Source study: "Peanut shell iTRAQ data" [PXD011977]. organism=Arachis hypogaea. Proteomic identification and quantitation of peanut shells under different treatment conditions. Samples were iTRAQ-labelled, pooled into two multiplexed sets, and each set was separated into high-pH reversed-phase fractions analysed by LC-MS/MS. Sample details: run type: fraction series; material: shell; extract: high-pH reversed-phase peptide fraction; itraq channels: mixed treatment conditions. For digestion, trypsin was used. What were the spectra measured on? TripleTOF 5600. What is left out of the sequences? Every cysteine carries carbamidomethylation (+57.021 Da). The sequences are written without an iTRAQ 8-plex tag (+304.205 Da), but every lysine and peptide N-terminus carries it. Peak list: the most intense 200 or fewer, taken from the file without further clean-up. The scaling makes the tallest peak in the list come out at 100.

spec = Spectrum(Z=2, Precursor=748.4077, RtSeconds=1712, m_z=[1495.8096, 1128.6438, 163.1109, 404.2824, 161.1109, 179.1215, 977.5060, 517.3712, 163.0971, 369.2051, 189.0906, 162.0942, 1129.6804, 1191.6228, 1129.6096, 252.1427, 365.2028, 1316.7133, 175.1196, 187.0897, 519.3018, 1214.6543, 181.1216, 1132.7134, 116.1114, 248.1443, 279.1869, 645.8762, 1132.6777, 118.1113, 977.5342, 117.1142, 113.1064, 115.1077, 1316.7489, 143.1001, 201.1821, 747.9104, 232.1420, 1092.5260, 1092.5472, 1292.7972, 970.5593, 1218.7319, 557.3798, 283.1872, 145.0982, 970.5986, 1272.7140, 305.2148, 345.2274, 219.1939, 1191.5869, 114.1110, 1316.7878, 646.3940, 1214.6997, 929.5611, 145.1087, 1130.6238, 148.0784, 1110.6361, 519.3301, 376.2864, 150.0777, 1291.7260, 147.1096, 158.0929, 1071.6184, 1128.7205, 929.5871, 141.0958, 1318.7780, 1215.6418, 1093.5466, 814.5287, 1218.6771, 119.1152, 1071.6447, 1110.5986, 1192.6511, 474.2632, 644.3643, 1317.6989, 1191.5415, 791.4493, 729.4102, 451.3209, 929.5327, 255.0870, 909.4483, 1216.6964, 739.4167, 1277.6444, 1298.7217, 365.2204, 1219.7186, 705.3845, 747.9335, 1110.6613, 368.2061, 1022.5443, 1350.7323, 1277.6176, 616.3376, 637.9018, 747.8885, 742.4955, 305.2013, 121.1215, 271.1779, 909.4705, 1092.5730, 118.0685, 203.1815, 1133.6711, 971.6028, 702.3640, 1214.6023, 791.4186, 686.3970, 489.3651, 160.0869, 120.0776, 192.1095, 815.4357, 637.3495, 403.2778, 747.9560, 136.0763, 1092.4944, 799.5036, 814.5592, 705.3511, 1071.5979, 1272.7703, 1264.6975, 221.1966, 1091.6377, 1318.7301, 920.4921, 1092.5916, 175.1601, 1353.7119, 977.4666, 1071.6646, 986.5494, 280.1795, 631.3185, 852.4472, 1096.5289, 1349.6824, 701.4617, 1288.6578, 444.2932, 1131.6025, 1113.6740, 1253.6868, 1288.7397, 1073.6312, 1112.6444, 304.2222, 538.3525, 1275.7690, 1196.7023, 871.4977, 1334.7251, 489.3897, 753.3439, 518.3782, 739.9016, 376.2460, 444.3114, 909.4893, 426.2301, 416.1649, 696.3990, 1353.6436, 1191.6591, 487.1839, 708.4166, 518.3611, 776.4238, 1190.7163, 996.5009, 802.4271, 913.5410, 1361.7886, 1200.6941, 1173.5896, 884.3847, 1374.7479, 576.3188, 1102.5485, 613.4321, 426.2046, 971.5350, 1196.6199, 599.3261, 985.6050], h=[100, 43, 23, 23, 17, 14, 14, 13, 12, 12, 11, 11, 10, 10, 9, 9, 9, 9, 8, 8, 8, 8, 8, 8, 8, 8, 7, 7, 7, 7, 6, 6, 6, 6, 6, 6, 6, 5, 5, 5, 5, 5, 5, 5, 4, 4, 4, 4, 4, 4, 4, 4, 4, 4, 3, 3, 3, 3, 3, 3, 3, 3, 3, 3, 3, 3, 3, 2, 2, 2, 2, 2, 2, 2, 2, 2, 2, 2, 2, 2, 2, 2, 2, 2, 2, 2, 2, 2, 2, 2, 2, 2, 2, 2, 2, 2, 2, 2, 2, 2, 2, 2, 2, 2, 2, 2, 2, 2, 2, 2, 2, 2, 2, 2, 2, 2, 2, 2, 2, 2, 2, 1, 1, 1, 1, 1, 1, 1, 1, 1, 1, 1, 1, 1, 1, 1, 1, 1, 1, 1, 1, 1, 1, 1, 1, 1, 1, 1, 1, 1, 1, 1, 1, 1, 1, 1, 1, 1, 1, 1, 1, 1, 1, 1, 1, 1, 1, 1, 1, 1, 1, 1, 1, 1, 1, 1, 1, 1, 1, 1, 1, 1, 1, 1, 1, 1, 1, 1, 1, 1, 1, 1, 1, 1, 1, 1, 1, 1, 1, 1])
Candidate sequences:
* VDGEFGILEGR - 85%
Formula: C59[13C]7H106N17[15N]O21
Calculated mass: 1494.7985 Da
Matched intensity: 29%
Protein match: DUF4079 domain-containing protein (Ahy_A02g009710, A0A445EHU3)
Protein positions: 67-77
Protein's organism: Arachis hypogaea
Specificity: one end was not made by the enzyme
Fragment matches: reporter 113.1064, reporter 114.1110, reporter 115.1077, reporter 116.1114, reporter 117.1142, reporter 118.1113, reporter 119.1152, reporter 121.1215, y1-17 158.0929, y1 175.1196, y2 232.1420, whole tag 305.2148, a1 376.2864, b1 404.2824, y4 474.2632, b2 519.3018, y6 644.3643, b4 705.3845, prec-18^2 739.4167, prec-17^2 739.9016, y7 791.4493, b5 852.4472, b6 909.4705, y8 920.4921, y9 977.5060, b7 1022.5443, y10 1092.5260, b9 1264.6975, prec 1495.8096